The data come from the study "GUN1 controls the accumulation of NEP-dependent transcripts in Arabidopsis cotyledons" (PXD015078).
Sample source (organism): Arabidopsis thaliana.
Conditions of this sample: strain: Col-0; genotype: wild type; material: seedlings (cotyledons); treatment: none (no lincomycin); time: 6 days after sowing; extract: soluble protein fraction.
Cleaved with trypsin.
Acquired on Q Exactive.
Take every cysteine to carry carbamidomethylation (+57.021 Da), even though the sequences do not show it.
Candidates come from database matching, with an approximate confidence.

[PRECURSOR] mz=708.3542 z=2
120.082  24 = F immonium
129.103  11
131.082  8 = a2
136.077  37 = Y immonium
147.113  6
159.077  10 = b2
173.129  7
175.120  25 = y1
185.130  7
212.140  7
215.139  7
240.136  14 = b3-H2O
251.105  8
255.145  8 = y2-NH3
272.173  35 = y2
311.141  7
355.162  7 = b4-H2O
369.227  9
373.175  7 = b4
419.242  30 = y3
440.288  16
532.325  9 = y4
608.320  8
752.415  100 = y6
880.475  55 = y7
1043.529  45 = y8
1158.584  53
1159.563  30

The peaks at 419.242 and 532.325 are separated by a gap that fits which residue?
The separation is 113.083, consistent with leucine or isoleucine (L/I) at residue mass 113.084.

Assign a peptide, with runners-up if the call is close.
- GTVDYQGYIFPR: 0.99

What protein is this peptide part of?
Putative serine protease-like protein (Q8RWB6), residues 340 to 351; it is shared, with other genes numbering 2.

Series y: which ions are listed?
y1, y2, y3, y4, y6, y7 and y8.

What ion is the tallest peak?
The peak at m/z 752.415 is the ion y6, which here means the last 6 residues (GYIFPR), charge 1+.

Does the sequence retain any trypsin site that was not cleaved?
Missed cleavages: none.